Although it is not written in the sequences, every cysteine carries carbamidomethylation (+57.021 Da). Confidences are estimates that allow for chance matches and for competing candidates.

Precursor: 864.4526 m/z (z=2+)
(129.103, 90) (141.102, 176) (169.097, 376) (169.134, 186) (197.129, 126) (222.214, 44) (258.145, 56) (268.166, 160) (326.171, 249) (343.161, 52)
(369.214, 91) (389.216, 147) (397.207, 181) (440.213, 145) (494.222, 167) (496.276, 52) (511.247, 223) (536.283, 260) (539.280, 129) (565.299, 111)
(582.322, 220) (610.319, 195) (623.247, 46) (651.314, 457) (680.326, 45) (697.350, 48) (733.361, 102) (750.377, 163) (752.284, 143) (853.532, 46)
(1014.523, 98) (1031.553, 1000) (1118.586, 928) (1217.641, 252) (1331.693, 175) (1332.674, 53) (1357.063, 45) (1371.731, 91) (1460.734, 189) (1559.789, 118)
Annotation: y3+ +NQK = 389.216, y4+ +F = 536.283, y5+ +D = 651.314, y6+ +V = 750.377, y9+ +PAL = 1031.553, y10+ +S = 1118.586, y11+ +V = 1217.641, y12+ +N = 1331.693, y13+ +E = 1460.734, y14+ +V = 1559.789, b2+ +AP = 169.097, b3+ +V = 268.166, b4+ +E = 397.207, b5+ +N = 511.247, b6+ +V = 610.319, b7+ +S = 697.350, y1-H2O+ = 129.103, y2-NH3+ = 258.145, y6-NH3+ = 733.361, y9-NH3+ = 1014.523, b5-NH3+ = 494.222, b7-NH3+ = 680.326, a2+ = 141.102, a4+ = 369.214, a6+ = 582.322, internal-PV-CO = 169.134, internal-PV = 197.129, internal-PVE = 326.171, internal-VEN = 343.161, internal-PVEN = 440.213, internal-PALVD = 496.276, internal-PVENV = 539.280
Leading candidate: APVENVSPALVDFNQK - 0.99
Modifications: none; Formula: C77H122N20O25; Backbone bonds with an ion: 10 of 15; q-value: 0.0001; Protein: Phosphatidyl-N-methylethanolamine N-methyltransferase (BJF96_g2843, A0A2J8EG42); Protein's organism: Verticillium dahliae; Order taken from the database: A1-P2, P8-L10, N14-K16

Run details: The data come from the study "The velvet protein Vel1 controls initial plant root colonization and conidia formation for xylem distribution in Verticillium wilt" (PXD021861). The biological source of the sample is Verticillium dahliae JR2. The study characterises the four velvet proteins of the plant-pathogenic fungus Verticillium dahliae (Vel1, Vel2, Vel3, Vos1) in development, secondary metabolism and tomato infection. For the proteomics part, GFP-tagged velvet proteins were affinity-purified from vegetative mycelium with GFP-Trap beads and compared with free GFP and wild-type controls to find interaction partners. Sample conditions: strain: JR2; material: mycelium; medium: potato dextrose medium; time: 72 h growth; extract: GFP-Trap affinity pull-down. Proteins were proteolysed with trypsin. Data were collected on Q Exactive HF. Where isotope peaks gave a fragment's charge, it was converted to its singly charged m/z.